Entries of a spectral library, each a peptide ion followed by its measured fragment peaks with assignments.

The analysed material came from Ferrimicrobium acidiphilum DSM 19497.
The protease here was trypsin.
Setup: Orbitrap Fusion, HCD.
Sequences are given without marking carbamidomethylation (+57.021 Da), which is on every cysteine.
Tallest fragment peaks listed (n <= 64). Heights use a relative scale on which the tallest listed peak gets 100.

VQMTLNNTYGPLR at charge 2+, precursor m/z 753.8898
136.075  2 <imm(Y)>
175.119  4 <y1>
194.081  2
200.139  2 <a2>
211.108  12 <b2-NH3>
228.134  48 <b2>
233.095  2 <int. MT>
260.107  2 <int. QM>
328.169  2
343.144  2
359.175  8 <b3>
385.256  6 <y3>
442.211  4 <b4-H2O>
442.277  18 <y4>
456.229  2
460.223  6 <b4>
545.315  2 <a5>
555.296  4 <b5-H2O>
573.307  3 <b5>
605.342  12 <y5>
631.321  4 <y11-H2O 2+>
631.819  4 <y11-NH3 2+>
640.328  6 <y11 2+>
670.327  2 <b6-NH3>
671.314  2
686.347  2
686.839  3
687.342  4
689.390  2
693.344  2
695.350  10 <y12-H2O 2+>
704.357  5 <y12 2+>
706.390  11 <y6>
727.859  3
736.372  6
741.693  2
742.030  2
744.886  7 <prec-H2O 2+>
745.383  9 <prec-NH3 2+>
766.346  2
798.905  2
803.402  2 <y7-NH3>
804.420  2
820.431  16 <y7>
885.416  2 <b8-NH3>
917.459  6
918.486  2
919.967  2
934.474  51 <y8>
974.988  2
975.479  3
983.994  3
988.542  2
1030.520  4
1039.456  2
1047.556  33 <y9>
1130.591  2 <y10-H2O>
1131.578  4 <y10-NH3>
1148.605  54 <y10>
1202.517  2
1261.631  6 <y11-H2O>
1262.624  11 <y11-NH3>
1279.645  100 <y11>
1390.673  4 <y12-NH3>
Confidence: 99%